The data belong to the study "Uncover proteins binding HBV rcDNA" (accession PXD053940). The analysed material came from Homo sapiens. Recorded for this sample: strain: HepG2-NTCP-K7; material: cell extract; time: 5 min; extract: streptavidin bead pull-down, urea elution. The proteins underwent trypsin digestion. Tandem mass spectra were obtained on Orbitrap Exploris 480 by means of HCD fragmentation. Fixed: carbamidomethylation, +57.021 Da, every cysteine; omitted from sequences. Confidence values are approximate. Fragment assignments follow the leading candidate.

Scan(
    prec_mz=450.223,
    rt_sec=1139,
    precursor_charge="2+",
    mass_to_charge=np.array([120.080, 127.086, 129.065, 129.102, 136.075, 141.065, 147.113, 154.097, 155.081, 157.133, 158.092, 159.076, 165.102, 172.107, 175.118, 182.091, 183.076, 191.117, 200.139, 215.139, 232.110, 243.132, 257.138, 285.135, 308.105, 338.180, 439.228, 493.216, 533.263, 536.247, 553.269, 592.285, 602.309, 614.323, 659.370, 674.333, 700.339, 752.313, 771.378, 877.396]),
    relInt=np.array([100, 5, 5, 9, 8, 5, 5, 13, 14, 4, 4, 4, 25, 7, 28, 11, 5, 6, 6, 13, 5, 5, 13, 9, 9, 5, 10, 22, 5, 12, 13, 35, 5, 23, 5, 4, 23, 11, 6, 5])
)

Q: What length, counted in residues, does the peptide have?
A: It contains 7 residues.

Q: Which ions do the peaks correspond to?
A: 120.080 [imm. F]; 175.118 [y1]; 700.339 [y5]; 553.269 [y4]; 536.247 [y4-NH3]; 182.091 [b2-H2O]; 439.228 [y3]; 136.075 [imm. Y]; 172.107 [a2]; 771.378 [y6]; 183.076 [b2-NH3]; 338.180 [y2]; 158.092 [y1-NH3]

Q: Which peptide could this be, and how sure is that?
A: QAFNTYR
ID confidence: firm

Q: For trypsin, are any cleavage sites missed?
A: None present.

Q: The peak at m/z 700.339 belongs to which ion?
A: The ion y5 gives the peak at m/z 700.339; it corresponds to the last 5 residues (FNTYR), charge 1+.